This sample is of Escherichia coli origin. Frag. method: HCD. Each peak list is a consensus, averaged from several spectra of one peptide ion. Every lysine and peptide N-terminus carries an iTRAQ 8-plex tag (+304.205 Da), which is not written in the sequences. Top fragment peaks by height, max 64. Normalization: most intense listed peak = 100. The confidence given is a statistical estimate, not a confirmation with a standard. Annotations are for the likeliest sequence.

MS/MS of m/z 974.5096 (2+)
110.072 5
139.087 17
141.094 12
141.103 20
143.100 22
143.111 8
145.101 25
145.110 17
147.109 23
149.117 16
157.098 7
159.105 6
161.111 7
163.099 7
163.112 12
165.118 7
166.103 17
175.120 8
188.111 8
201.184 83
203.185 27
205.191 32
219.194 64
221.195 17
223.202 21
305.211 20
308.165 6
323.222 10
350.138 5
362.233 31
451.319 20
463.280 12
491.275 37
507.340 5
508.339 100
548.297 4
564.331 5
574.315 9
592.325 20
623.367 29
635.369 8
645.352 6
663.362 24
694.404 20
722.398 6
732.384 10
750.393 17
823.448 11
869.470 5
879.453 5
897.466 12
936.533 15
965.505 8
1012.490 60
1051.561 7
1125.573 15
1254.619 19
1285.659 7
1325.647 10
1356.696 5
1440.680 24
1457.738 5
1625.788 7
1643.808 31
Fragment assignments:
- 305.211: whole tag
- 350.138: SFD internal
- 362.233: b1
- 451.319: y1
- 463.280: a2
- 491.275: b2
- 508.339: y2
- 564.331: a3
- 574.315: b3-H2O
- 592.325: b3
- 623.367: y3
- 635.369: a4
- 645.352: b4-H2O
- 663.362: b4
- 694.404: y4
- 722.398: a5
- 732.384: b5-H2O
- 750.393: b5
- 823.448: y5
- 869.470: a6
- 879.453: b6-H2O
- 897.466: b6
- 936.533: y6
- 965.505: precursor-H2O(2+)
- 1012.490: b7
- 1051.561: y7
- 1125.573: b8
- 1254.619: b9
- 1285.659: y9
- 1325.647: b10
- 1356.696: y10
- 1440.680: b11
- 1457.738: y11
Putative peptide: GETASFDIEAN(deam)GK (confidence 0.99)
Mods: deamidation on N11
Calculated monoisotopic mass: 1947.0047 Da
Bonds covered: 12 of 12
Species: Escherichia coli